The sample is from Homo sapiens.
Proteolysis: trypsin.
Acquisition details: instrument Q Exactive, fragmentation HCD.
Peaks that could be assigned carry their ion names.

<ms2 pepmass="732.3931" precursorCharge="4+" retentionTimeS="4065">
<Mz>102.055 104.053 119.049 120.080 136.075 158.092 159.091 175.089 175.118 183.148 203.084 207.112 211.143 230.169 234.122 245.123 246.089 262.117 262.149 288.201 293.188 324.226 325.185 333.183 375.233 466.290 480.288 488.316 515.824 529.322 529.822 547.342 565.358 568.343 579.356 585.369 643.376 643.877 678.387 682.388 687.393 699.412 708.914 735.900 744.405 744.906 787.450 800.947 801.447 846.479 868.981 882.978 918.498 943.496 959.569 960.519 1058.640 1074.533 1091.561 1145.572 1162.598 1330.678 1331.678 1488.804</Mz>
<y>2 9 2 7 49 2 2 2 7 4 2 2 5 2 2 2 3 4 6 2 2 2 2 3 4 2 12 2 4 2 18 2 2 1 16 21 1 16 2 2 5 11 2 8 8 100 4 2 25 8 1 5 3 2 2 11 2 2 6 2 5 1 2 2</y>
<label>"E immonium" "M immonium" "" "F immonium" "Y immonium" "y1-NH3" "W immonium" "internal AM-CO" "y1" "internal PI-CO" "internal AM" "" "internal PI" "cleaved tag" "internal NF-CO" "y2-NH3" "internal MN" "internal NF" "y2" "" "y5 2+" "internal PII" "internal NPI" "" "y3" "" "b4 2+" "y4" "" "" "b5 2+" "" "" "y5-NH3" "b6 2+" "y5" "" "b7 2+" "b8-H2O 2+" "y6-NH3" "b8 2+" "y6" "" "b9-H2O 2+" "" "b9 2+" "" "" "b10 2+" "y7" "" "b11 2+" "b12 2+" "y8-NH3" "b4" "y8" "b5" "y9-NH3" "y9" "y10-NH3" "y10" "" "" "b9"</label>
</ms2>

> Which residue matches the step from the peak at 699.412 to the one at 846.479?
The spacing of 147.067 matches phenylalanine (F), whose residue mass is 147.068.

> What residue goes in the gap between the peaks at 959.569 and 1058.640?
The residue mass of valine (V) is 99.068, which matches the gap of 99.071.

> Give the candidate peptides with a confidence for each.
1. (tmt)-K(tmt)GWEVVESDLYAMNFNPIISR: near certain, 99%

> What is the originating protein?
NAD(P)H dehydrogenase [quinone] 1 (NQO1, P15559), residues 33 to 53.

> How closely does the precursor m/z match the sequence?
Calculation gives m/z 732.3939, hence an error of -1.1 ppm.

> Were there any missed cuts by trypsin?
Count: 1. Location: after K1.

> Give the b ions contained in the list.
b4, b5, b6, b7, b8, b9, b10, b11 and b12.